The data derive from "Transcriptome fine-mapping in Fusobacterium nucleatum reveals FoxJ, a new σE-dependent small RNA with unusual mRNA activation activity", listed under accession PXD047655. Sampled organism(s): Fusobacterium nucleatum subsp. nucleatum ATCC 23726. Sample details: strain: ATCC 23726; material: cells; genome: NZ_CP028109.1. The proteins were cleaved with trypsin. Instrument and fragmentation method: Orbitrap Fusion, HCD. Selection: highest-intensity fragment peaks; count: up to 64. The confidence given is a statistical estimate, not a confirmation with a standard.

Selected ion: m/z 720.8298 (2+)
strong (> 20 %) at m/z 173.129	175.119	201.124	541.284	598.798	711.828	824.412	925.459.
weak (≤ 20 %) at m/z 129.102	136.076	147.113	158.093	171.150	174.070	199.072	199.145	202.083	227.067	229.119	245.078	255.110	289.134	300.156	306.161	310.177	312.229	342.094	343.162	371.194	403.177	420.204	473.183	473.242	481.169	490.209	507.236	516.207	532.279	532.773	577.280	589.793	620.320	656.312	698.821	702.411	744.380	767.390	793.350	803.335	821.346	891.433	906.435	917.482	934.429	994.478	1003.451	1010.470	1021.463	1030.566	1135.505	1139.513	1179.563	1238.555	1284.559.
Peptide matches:
* EDDRTGFLSNMR [very strong, 99%]
PTMs: none; Molecular formula: C58H93N19O22S; Matched intensity: 79%; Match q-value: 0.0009; Protein's organism: Fusobacterium nucleatum; Cleavage: one end was not made by the enzyme; Order taken from the database: none
Fragment matches: y1-NH3 at 158.093 | internal LS-CO at 173.129 | y1 at 175.119 | internal LS at 201.124 | internal SN at 202.083 | b2-H2O at 227.067 | b2 at 245.078 | y2-NH3 at 289.134 | y2 at 306.161 | b3-H2O at 342.094 | y3-NH3 at 403.177 | y3 at 420.204 | y4-NH3 at 490.209 | y4 at 507.236 | b4 at 516.207 | y9-H2O^2 at 532.279 | y9-NH3^2 at 532.773 | y9^2 at 541.284 | y10-H2O^2 at 589.793 | y10^2 at 598.798 | y5 at 620.320 | y11^2 at 656.312 | precursor-H2O^2 at 711.828 | y6 at 767.390 | a7 at 793.350 | b7-H2O at 803.335 | b7 at 821.346 | y7 at 824.412 | a8 at 906.435 | y8 at 925.459 | b8 at 934.429 | b9-H2O at 1003.451 | b9 at 1021.463 | b10 at 1135.505 | y10-NH3 at 1179.563